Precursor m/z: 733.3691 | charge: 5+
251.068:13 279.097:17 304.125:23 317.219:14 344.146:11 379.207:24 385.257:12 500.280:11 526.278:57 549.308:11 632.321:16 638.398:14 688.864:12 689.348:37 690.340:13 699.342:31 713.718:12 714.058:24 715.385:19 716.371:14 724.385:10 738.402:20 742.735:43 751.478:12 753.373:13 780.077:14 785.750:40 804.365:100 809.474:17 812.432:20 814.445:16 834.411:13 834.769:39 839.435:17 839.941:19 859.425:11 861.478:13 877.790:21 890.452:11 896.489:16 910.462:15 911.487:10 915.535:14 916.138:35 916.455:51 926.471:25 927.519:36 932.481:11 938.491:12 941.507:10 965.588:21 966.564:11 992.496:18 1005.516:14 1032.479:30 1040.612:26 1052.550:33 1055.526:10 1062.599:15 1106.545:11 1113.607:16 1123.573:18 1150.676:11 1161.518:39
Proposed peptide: HAGLFYDLDEFESGLDRAEEAFGKDVLHAIAVK [very strong]
Modified residues: none
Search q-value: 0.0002
Neutral mass: 3661.809 Da
Stretches of unproven order: H1-L4, G14-D16, R17-F22, G23-K24, D25-V26, H28-I30, A31-K33
What each peak is: 804.365 is b_7, 526.278 is b_5, 916.455 is prec⁴⁺, 742.735 is y_21³⁺, 785.750 is y_22³⁺, 1161.518 is b_10, 834.769 is y_23³⁺, 689.348 is b_6, 927.519 is y_17²⁺, 916.138 is y_25³⁺, 1032.479 is b_9, 714.058 is y_20³⁺ isotope, 379.207 is b_4, 965.588 is y_9, 877.790 is y_24³⁺, 279.097 is int YD, 1113.607 is y_21²⁺, 317.219 is y_3, 638.398 is y_6, 751.478 is y_7, 713.718 is y_20³⁺, 1150.676 is y_11, 344.146 is int DLD

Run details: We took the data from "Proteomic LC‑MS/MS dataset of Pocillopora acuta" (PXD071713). Sampled organism(s): Pocillopora acuta. Conditions of this sample: material: whole larvae (pool of 10); time: stage 4 settler. The enzyme used for digestion was trypsin. The peptide ions were fragmented by HCD; the mass spectrometer was Q Exactive HF.